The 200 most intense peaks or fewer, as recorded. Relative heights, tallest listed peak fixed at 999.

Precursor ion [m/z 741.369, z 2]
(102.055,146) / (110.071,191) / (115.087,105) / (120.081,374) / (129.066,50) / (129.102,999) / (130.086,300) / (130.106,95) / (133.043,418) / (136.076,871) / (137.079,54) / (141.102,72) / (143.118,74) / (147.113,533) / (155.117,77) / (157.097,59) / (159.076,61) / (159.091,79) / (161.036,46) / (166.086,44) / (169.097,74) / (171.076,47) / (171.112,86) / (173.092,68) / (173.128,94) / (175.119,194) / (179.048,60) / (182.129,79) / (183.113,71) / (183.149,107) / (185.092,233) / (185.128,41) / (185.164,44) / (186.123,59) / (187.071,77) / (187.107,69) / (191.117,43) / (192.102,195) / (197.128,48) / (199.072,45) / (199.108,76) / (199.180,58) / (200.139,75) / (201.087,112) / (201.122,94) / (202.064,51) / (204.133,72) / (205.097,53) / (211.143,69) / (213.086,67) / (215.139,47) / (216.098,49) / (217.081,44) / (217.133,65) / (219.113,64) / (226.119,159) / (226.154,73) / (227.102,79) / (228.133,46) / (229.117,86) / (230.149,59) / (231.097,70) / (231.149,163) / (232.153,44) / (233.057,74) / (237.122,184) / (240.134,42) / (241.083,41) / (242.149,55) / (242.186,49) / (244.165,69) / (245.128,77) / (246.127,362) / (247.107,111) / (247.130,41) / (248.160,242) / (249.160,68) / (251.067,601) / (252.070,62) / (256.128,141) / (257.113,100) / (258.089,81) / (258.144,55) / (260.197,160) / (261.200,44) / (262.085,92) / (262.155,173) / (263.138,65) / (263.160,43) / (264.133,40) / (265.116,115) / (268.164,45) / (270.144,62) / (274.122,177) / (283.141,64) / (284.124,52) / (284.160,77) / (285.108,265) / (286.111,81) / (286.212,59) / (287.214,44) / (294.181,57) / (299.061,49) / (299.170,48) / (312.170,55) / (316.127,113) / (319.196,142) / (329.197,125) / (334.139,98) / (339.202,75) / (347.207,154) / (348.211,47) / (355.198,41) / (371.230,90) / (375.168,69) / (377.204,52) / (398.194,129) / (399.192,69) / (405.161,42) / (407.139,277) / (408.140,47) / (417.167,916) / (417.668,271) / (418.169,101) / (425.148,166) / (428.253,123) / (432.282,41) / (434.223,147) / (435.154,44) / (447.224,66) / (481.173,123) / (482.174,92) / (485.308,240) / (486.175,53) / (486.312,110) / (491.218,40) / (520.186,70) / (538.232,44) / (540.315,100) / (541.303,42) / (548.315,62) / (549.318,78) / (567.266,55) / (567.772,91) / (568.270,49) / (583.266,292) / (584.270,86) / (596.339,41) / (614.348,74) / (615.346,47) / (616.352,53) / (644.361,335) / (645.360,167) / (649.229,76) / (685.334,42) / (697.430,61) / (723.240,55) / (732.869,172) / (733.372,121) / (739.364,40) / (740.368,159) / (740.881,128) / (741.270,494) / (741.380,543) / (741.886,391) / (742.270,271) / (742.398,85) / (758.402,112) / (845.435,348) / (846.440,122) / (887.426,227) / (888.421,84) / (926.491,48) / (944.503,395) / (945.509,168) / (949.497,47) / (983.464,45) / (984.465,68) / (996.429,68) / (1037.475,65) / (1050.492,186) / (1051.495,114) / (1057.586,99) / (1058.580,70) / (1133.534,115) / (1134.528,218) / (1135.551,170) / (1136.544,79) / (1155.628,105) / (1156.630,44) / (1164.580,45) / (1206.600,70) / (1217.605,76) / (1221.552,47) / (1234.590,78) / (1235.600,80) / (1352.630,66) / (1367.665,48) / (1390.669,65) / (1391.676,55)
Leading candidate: YTC(+57.02)IVSNPLGTEK
Probability: 0.98
Modifications: carbamidomethylation on C3; Calculated monoisotopic mass: 1480.7232 Da; Cleavages seen: 9 of 12; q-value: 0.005; Measured neutral mass: 1480.723 Da; Order not shown by the fragments: Y1-T2, P8-L9, T11-E12
Explained peaks:
129.102  y1-H2O
136.076  Imm-Y
147.113  y1
133.043  Imm-C(cam)
944.503  y9
845.435  y8
644.361  y6
130.086  y1-NH3
407.139  b3-H2O
237.122  a2
945.509  y9 M+1
645.360  y6 M+1
425.148  b3
434.223  y4
102.055  Imm-E
846.440  y8 M+1
265.116  b2
758.402  y7
247.107  b2-H2O
1057.586  y10
130.106  y1-H2O M+1
375.168  internal TC(+57.02)I
258.144  y2-H2O
137.079  Imm-Y M+1
377.204  y3
926.491  y9-H2O
408.140  b3-H2O M+1
268.164  internal PLG
538.232  b4

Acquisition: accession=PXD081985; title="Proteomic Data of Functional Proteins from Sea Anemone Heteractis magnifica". Conditions of this sample: organism: Heteractis magnifica; material: tentacle tissue. The peptides result from digestion with trypsin. Instrument and fragmentation method: Q Exactive, HCD.